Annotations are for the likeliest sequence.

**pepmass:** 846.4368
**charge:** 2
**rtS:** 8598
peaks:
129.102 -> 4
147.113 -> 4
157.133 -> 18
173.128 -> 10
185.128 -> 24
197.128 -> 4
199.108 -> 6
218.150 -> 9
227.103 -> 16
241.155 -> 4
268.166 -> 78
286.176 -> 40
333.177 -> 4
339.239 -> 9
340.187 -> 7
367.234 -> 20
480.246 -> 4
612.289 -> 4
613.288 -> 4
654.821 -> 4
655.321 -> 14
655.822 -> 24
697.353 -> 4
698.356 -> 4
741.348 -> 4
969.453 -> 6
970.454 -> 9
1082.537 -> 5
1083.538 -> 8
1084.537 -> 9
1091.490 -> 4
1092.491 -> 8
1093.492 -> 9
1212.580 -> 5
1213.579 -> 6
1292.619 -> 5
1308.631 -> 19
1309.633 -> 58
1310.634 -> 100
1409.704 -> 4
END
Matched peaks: y1 +K 147.11; y2 +A 218.15; y3 +D 333.18; y4 +F 480.25; b2 +AL 185.13; b3 +T 286.18; y1-H2O 129.10; b3-H2O 268.17; b4-H2O 367.23; a2 157.13; int PEL 340.19; int PELTQQ 697.35
Candidate sequences:
  ALTVPELTQQMFDAK | very likely, 90%
Elemental formula: C75H122N18O24S; Share of listed intensity explained: 37%; Bond coverage: 6 of 14; Precursor neutral mass: 1690.859 Da

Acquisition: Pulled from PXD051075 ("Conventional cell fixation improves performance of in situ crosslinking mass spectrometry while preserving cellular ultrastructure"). Species listed for the study: Escherichia coli and Homo sapiens. Sample conditions: strain: A549; material: cells; treatment: no fixation; dose: 1 mM labeling reagent; time: 30 min labeling; medium: Ham's F-12K with 10% FBS. The enzyme used for digestion was trypsin. Acquisition details: instrument Orbitrap Eclipse, fragmentation HCD.